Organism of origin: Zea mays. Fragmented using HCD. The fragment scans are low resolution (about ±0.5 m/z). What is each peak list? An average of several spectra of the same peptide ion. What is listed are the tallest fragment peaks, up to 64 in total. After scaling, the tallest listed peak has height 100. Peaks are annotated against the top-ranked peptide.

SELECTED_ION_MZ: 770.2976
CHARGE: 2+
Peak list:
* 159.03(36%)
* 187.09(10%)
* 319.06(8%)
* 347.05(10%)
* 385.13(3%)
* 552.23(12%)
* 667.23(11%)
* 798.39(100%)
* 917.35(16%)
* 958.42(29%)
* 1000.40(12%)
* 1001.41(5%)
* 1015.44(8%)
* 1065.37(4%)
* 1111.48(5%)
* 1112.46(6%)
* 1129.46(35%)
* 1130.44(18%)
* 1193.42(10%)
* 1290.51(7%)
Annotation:
552.23: y4
667.23: y5 +D
917.35: y7 +SY
1193.42: y9 +EM[+15.9949]
347.05: b2 +WC[+57.0215]
319.06: a2
Likeliest peptide: WC[+57.0215]EM[+15.9949]SYDDYVR
Match confidence: good, 90%
Other possibilities: none close
Elemental formula: C66H90N16O23S2 | Intensity explained: 20%